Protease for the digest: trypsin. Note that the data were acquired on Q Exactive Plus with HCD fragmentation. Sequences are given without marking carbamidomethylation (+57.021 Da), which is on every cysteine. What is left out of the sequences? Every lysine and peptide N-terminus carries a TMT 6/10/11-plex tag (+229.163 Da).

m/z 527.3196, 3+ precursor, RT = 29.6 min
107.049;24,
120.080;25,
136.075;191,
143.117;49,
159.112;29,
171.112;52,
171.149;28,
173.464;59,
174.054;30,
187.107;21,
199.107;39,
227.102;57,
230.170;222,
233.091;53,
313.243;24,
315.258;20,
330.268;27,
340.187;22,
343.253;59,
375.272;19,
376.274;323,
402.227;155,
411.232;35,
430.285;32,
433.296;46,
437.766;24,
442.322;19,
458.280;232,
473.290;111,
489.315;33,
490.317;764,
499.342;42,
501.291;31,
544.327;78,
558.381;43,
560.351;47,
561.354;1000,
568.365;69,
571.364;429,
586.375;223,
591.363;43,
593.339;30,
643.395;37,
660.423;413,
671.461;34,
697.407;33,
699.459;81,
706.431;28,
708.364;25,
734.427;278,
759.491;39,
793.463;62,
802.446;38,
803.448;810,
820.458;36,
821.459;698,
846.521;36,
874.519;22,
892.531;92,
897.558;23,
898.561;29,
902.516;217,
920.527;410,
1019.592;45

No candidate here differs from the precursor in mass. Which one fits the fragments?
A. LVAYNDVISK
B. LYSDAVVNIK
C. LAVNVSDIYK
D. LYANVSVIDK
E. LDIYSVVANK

E; LDIYSVVANK.

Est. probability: 99%
What each peak is: 136.075 is immonium Y, 143.117 is internal VA-CO, 159.112 is internal SV-CO, 171.112 is internal VA, 187.107 is internal SV, 230.170 is intact tag, 315.258 is a1, 343.253 is b1, 376.274 is y1, 430.285 is a2, 458.280 is b2, 473.290 is y2-NH3, 490.317 is y2, 544.327 is y3-NH3, 561.354 is y3, 571.364 is b3, 643.395 is y4-NH3, 660.423 is y4, 706.431 is a4, 734.427 is b4, 759.491 is y5, 793.463 is a5, 803.448 is b5-H2O, 821.459 is b5, 846.521 is y6, 892.531 is a6, 902.516 is b6-H2O, 920.527 is b6, 1019.592 is b7